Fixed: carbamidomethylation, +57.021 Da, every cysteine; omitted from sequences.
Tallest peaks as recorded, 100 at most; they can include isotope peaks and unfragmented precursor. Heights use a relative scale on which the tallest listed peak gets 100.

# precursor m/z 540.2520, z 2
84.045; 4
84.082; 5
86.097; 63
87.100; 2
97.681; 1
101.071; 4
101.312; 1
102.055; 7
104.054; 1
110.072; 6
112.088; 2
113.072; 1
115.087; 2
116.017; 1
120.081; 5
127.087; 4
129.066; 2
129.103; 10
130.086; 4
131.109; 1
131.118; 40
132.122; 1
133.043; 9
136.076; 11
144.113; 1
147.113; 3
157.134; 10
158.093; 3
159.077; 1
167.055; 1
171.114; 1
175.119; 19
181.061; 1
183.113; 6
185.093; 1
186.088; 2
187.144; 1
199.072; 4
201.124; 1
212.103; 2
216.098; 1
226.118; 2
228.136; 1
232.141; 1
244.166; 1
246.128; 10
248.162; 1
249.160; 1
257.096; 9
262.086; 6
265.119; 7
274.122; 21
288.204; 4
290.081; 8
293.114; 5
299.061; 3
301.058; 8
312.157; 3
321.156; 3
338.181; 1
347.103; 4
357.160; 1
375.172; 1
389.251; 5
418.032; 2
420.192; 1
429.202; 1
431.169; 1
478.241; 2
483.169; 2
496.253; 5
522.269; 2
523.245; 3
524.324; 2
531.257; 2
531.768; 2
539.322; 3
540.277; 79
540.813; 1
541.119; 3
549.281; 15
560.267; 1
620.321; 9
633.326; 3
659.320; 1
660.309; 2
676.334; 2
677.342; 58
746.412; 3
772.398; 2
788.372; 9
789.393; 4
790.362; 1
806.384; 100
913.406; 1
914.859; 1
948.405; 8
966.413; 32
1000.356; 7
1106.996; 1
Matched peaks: 175.119 (y1) | 288.204 (y2) | 389.251 (y3) | 549.281 (y4) | 620.321 (y5) | 677.342 (y6) | 806.384 (y7) | 966.413 (y8) | 274.122 (b2) | 158.093 (y1-NH3) | 660.309 (y6-NH3) | 788.372 (y7-H2O) | 948.405 (y8-H2O) | 246.128 (a2) | 375.172 (a3) | 101.071 (int. GA-CO) | 129.066 (int. GA) | 262.086 (int. CT) | 290.081 (int. CE) | 347.103 (int. CEG) | 84.045 (immonium E-H2O) | 86.097 (immonium L/I) | 102.055 (immonium E) | 112.088 (immonium R-NH3) | 133.043 (immonium C(cam)) | 87.100 (immonium L/I 13C)
Rank 1: LCEGACTLR 50%; else LCEGACTIR 50%
Mass alone cannot separate the I and L versions.

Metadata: The sample analysed here came from Enterobacter cloacae. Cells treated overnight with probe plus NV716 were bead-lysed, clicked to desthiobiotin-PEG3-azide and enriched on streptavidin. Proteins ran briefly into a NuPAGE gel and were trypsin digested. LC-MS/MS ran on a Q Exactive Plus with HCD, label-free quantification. Proteolysis: trypsin. Instrument used: Q Exactive Plus. These are deconvoluted peaks, so an ion of higher charge, the precursor included, can appear at its 1+ m/z.